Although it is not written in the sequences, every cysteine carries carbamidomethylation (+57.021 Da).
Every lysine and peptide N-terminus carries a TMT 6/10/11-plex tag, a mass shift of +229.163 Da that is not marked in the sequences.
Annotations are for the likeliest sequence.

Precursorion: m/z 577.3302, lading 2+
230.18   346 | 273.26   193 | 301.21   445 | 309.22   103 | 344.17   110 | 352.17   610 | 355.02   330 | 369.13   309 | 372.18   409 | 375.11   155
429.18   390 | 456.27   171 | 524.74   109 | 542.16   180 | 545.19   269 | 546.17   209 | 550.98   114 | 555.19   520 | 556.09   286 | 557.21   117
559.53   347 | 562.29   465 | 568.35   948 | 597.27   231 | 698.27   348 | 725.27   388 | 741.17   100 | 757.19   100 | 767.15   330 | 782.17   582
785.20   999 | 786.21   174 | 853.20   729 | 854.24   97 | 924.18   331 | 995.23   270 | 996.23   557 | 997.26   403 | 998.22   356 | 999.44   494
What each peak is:
* 369.13 = y3
* 456.27 = y4
* 557.21 = y5
* 725.27 = y7
* 782.17 = y8
* 853.20 = y9
* 301.21 = b1
* 372.18 = b2
* 429.18 = b3
* 597.27 = b5
* 698.27 = b6
* 785.20 = b7
* 344.17 = a2
* 568.35 = precursor-H2O++
* 786.21 = b7 M+1
* 854.24 = y9 M+1
ID: AAGPATSPPR
Probability: 0.99
Mods: only the fixed ones
Precursor error: +0.4 ppm
Explained intensity: 47%
Backbone bonds with an ion: 6 of 9
Source protein: Phosphatidylinositol 4,5-bisphosphate 5-phosphatase A (Inpp5j, P59644)
Organism: Mus musculus

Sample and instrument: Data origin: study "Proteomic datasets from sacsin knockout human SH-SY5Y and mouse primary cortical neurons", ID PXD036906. In terms of species, the sample is from Mus musculus. Digestion was done with trypsin. Fragmentation type: CID. MS2 resolution: low (0.5 m/z tolerance).